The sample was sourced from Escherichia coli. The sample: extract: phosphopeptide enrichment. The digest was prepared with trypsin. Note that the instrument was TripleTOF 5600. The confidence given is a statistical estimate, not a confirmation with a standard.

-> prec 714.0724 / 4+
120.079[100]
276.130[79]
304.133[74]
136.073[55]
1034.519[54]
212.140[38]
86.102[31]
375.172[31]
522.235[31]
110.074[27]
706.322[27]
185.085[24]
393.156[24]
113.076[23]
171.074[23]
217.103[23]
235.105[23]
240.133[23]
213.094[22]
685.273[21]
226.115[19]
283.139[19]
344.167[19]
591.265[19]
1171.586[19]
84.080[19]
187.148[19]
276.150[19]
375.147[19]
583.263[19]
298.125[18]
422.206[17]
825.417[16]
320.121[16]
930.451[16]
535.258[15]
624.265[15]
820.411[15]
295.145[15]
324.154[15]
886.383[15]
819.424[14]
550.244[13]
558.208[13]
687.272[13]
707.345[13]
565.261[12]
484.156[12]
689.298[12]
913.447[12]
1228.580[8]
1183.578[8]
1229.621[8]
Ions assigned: imm H 110.074, imm F 120.079, b2-64 240.133, b2 304.133, b3 375.172, b4 522.235, y4 535.258, b5-18 591.265, y6-17 689.298, y6 706.322, y7 819.424, b7 886.383, y8-17 930.451, y9 1034.519, y10 1171.586, y11 1228.580
Candidate: (cam)-M(ox)VAFSNYFFDTTQGHSQINGC(cam)TVR
Estimated probability: 0.40